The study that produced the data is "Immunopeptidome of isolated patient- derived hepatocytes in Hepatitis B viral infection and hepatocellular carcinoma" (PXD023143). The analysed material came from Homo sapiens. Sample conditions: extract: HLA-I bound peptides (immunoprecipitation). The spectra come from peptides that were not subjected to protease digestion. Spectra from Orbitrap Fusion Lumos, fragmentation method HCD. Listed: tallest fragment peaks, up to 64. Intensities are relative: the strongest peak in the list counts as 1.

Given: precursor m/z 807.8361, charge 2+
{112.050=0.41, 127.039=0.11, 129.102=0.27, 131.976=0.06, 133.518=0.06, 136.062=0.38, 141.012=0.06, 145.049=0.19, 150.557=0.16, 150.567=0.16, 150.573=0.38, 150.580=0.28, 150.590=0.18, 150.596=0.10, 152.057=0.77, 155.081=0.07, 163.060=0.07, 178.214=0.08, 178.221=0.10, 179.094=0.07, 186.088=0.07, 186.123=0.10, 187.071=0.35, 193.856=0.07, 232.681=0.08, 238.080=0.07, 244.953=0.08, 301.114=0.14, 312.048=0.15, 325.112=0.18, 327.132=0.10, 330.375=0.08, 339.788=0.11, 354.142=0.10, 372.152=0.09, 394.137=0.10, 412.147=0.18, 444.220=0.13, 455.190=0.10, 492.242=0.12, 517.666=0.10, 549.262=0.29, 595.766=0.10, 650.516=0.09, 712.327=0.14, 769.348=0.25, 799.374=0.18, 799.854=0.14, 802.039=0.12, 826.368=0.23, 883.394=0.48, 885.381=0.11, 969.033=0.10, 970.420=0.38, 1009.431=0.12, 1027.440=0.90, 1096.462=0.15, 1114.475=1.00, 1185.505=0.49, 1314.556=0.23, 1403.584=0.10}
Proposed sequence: GGGEEASGSGGGYGGGSGKS - very high, 99%
Formula: C62H95N21O30; Calculated mass: 1613.6554 Da; Precursor mass error: +1.4 ppm; Explained intensity: 46%; Cleavages seen: 11 of 19; Organism: Homo sapiens; Measured neutral mass: 1613.658 Da; Residues whose order the peaks leave open: G1-E4, G15-S20
Ion assignments:
{112.050=0.41 [unassigned], 127.039=0.11 [unassigned], 129.102=0.27 [unassigned], 131.976=0.06 [unassigned], 133.518=0.06 [unassigned], 136.062=0.38 [unassigned], 141.012=0.06 [unassigned], 145.049=0.19 [unassigned], 150.557=0.16 [unassigned], 150.567=0.16 [unassigned], 150.573=0.38 [unassigned], 150.580=0.28 [unassigned], 150.590=0.18 [unassigned], 150.596=0.10 [unassigned], 152.057=0.77 [unassigned], 155.081=0.07 [unassigned], 163.060=0.07 [unassigned], 178.214=0.08 [unassigned], 178.221=0.10 [unassigned], 179.094=0.07 [unassigned], 186.088=0.07 [unassigned], 186.123=0.10 [int(GK)], 187.071=0.35 [int(GE)], 193.856=0.07 [unassigned], 232.681=0.08 [unassigned], 238.080=0.07 [unassigned], 244.953=0.08 [unassigned], 301.114=0.14 [b4], 312.048=0.15 [unassigned], 325.112=0.18 [unassigned], 327.132=0.10 [unassigned], 330.375=0.08 [unassigned], 339.788=0.11 [unassigned], 354.142=0.10 [unassigned], 372.152=0.09 [unassigned], 394.137=0.10 [unassigned], 412.147=0.18 [b5-H2O], 444.220=0.13 [unassigned], 455.190=0.10 [unassigned], 492.242=0.12 [y6], 517.666=0.10 [unassigned], 549.262=0.29 [y7], 595.766=0.10 [unassigned], 650.516=0.09 [unassigned], 712.327=0.14 [y8], 769.348=0.25 [y9], 799.374=0.18 [unassigned], 799.854=0.14 [unassigned], 802.039=0.12 [unassigned], 826.368=0.23 [y10], 883.394=0.48 [y11], 885.381=0.11 [unassigned], 969.033=0.10 [unassigned], 970.420=0.38 [y12], 1009.431=0.12 [y13-H2O], 1027.440=0.90 [y13], 1096.462=0.15 [y14-H2O], 1114.475=1.00 [y14], 1185.505=0.49 [y15], 1314.556=0.23 [y16], 1403.584=0.10 [unassigned]}